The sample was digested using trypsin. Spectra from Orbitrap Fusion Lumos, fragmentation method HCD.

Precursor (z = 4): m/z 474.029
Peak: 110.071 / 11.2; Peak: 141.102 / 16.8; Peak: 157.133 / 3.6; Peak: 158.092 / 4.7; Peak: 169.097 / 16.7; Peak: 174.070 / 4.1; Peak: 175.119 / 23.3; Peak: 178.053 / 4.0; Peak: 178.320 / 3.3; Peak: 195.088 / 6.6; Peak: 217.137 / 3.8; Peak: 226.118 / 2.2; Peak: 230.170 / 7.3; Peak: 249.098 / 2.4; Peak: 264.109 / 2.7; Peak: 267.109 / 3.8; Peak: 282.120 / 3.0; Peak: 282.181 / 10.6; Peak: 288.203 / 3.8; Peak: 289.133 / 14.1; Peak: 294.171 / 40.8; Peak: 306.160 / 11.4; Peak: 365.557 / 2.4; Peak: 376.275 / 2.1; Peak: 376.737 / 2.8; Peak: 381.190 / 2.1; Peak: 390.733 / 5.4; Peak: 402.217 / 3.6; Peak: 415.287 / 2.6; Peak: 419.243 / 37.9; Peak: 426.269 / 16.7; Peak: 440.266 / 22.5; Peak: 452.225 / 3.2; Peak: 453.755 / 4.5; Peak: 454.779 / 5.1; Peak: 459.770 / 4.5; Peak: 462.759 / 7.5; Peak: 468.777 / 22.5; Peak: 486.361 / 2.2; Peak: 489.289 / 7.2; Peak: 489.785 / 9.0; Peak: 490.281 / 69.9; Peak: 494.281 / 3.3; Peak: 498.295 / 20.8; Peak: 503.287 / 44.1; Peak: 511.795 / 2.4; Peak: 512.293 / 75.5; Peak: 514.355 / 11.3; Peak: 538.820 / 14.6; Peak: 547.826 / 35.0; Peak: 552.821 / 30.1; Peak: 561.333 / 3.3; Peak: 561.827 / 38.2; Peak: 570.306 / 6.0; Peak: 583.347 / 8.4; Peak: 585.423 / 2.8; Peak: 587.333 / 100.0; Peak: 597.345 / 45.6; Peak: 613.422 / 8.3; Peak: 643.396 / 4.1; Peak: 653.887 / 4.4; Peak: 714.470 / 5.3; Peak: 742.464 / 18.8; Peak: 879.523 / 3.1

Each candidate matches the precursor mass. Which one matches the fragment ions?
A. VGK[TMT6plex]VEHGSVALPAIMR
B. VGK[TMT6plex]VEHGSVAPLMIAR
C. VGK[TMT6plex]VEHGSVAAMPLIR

Choice A (VGK[TMT6plex]VEHGSVALPAIMR).

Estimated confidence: secure
Ion assignments: 110.071 [H immonium] | 141.102 [int(PA-28)] | 158.092 [y1-17] | 169.097 [int(PA)] | 175.119 [y1] | 195.088 [int(HG)] | 230.170 [cleaved tag] | 249.098 [int(EH-18)] | 264.109 [int(HGS-18)] | 267.109 [int(EH)] | 282.120 [int(HGS)] | 282.181 [int(ALP)] | 289.133 [y2-17] | 294.171 [y5^2+] | 306.160 [y2] | 381.190 [int(HGSV)] | 402.217 [y3-17] | 415.287 [int(GK[TMT6plex])] | 419.243 [y3] | 440.266 [b6^2+] | 459.770 [b7-18^2+] | 468.777 [b7^2+] | 486.361 [a3] | 490.281 [y4] | 503.287 [b8-18^2+] | 512.293 [b8^2+] | 514.355 [b3] | 552.821 [b9-18^2+] | 561.827 [b9^2+] | 570.306 [y5-17] | 587.333 [y5] | 597.345 [b10^2+] | 613.422 [b4] | 643.396 [int(GK[TMT6plex]VE)] | 653.887 [b11^2+] | 714.470 [a5] | 742.464 [b5] | 879.523 [b6]